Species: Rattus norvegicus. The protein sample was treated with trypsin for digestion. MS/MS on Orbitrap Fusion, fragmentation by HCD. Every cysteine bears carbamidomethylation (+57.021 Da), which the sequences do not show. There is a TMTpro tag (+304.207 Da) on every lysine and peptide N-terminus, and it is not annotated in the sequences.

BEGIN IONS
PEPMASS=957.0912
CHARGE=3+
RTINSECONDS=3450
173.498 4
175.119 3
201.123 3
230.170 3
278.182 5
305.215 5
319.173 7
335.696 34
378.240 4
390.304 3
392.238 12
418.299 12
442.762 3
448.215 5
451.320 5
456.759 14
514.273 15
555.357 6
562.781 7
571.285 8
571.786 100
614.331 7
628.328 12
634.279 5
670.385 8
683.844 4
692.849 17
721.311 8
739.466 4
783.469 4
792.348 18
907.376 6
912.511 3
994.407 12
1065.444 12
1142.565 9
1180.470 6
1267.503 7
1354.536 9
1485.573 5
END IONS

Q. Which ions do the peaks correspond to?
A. {"175.119": "y1", "319.173": "y3", "448.215": "y4", "634.279": "y6", "721.311": "y7", "792.348": "y8", "907.376": "y9", "994.407": "y10", "1065.444": "y11", "1180.470": "y12", "1267.503": "y13", "1354.536": "y14", "1485.573": "y15", "418.299": "b1", "555.357": "b2", "278.182": "b2^2", "670.385": "b3", "335.696": "b3^2", "783.469": "b4", "392.238": "b4^2", "912.511": "b5", "456.759": "b5^2", "514.273": "b6^2", "1142.565": "b7", "571.786": "b7^2", "628.328": "b8^2", "692.849": "b9^2", "562.781": "b7-H2O^2", "683.844": "b9-H2O^2", "390.304": "a1", "305.215": "tag ion"}

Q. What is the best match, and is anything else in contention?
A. IHDLEDDLEMSSDASDASGEEGSR - high

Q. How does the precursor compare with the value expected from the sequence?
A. Error in ppm: -0.4 (calculated m/z 957.0915).

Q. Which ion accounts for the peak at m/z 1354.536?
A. What appears at m/z 1354.536 is y14, namely the last 14 residues (SSDASDASGEEGSR), charge 1+.